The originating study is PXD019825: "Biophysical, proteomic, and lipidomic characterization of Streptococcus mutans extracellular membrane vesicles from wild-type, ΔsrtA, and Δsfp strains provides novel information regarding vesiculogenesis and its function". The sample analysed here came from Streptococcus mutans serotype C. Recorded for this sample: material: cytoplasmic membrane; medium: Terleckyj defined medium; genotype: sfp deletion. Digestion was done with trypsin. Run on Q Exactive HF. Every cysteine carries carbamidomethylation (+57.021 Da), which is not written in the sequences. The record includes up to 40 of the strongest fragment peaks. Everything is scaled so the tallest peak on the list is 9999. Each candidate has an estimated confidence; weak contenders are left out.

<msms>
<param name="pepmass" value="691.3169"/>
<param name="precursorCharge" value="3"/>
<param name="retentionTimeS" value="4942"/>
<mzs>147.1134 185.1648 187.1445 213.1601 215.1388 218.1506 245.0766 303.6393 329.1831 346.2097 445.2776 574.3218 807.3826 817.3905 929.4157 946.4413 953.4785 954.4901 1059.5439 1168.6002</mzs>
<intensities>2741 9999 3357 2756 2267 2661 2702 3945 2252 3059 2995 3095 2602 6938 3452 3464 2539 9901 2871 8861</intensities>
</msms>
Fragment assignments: y1 147.1134, y2 218.1506, y3 346.2097, y4 445.2776, y5 574.3218, y8 946.4413, y9 1059.5439, y13(2+) 807.3826, y3-NH3 329.1831, y8-NH3 929.4157, internal-DE 245.0766
Top candidate: IDETYDEFLENEEVQAK
Probability correct: 0.99
Modifications: none
Molecular formula: C90H134N20O36
Theoretical neutral mass: 2070.9270 Da
Precursor mass error: +0.9 ppm
Bond coverage: 8 of 16
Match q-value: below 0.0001
Protein match: ATP-binding cassette domain-containing protein (IGS65_007565, A0AAX1K2G8)
Species: Streptococcus mutans